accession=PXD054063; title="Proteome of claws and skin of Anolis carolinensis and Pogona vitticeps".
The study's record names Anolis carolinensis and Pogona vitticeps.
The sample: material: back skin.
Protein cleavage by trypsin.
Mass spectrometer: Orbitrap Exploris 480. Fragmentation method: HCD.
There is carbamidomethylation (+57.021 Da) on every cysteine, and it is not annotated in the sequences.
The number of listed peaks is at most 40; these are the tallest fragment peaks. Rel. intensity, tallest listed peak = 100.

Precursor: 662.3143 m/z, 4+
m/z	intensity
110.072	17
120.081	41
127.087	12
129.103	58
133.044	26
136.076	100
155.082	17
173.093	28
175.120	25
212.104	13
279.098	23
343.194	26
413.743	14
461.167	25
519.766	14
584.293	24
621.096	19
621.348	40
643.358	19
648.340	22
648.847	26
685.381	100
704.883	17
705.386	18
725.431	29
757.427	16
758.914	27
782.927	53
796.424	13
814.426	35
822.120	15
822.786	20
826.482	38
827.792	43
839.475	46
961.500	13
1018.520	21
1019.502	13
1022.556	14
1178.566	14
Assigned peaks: 136.076 (Y immonium), 685.381 (y5), 120.081 (F immonium), 814.426 (y6), 173.093 (a2), 133.044 (C(cam) immonium), 343.194 (y5++), 175.120 (y1), 461.167 (b4-H2O), 1018.520 (y8), 110.072 (H immonium), 796.424 (y6-H2O), 961.500 (y7)
Sequence: EAYDLGIRYIGGCCGFEPYHIR - 0.60